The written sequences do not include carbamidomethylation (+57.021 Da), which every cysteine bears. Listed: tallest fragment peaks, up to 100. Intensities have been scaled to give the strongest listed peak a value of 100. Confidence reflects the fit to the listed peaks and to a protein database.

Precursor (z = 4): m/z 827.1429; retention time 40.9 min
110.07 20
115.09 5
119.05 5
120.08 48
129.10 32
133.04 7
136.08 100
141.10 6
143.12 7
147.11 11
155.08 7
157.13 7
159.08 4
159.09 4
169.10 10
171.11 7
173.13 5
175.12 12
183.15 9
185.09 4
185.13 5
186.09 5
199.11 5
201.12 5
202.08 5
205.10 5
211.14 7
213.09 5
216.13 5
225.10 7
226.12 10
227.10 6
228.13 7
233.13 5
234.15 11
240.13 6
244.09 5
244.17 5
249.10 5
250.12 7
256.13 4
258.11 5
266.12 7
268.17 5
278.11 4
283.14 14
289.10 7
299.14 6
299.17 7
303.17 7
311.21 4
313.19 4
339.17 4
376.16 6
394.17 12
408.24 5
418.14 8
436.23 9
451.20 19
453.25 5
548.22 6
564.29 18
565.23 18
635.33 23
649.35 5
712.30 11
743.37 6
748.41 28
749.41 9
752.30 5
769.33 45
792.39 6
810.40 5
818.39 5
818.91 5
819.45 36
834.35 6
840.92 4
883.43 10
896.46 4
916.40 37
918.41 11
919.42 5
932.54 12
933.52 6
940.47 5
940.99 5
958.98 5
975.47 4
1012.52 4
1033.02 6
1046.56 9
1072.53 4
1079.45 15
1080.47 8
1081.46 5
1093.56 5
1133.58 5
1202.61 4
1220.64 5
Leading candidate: AVQHQALALNSSKCQELANYYFGFNGCSK
Conf.: high
Modified residues: only the fixed ones
Chemical formula: C144H217N41O45S2
Bond coverage: 21 of 28
Explained peaks:
| m/z | ion |
|---|---|
| 136.08 | immonium Y |
| 120.08 | immonium F |
| 769.33 | y7 |
| 916.40 | y8 |
| 819.45 | b8 |
| 129.10 | y1-H2O |
| 748.41 | b7 |
| 635.33 | b6 |
| 110.07 | immonium H |
| 451.20 | y4 |
| 564.29 | b5 |
| 565.23 | y5 |
| 1079.45 | y9 |
| 932.54 | b9 |
| 394.17 | y3 |
| 234.15 | y2 |
| 712.30 | y6 |
| 147.11 | y1 |
| 883.43 | b16++ |
| 1046.56 | b10 |
| 436.23 | b4 |
| 418.14 | internal-CQE |
| 250.12 | internal-NY-CO |
| 266.12 | internal-QH |
| 133.04 | immonium C(cam) |
| 289.10 | internal-CQ |
| 228.13 | internal-VQ |
| 157.13 | internal-AL-CO |
| 299.17 | b3 |
| 143.12 | a2 |
| 171.11 | b2 |
| 548.22 | y5-NH3 |
| 376.16 | y3-H2O |
| 818.91 | b15++ |
| 216.13 | y2-H2O |
| 258.11 | internal-QE |
| 185.13 | internal-AL |
| 810.40 | b15-NH3++ |
| 205.10 | internal-FG |
| 186.09 | internal-AN |
| 202.08 | internal-NS |
| 408.24 | a4 |
| 1220.64 | b12 |
| 752.30 | y7-NH3 |
| 1202.61 | b12-H2O |
| 278.11 | internal-NY |
| 313.19 | internal-QAL |

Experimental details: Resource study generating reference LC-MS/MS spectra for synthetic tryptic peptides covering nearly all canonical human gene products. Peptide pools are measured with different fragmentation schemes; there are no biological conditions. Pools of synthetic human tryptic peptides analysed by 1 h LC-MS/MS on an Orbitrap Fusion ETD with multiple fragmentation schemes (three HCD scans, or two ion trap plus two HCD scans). Sample conditions: run type: standard. Method used for fragmentation: HCD. Source: synthetic peptides.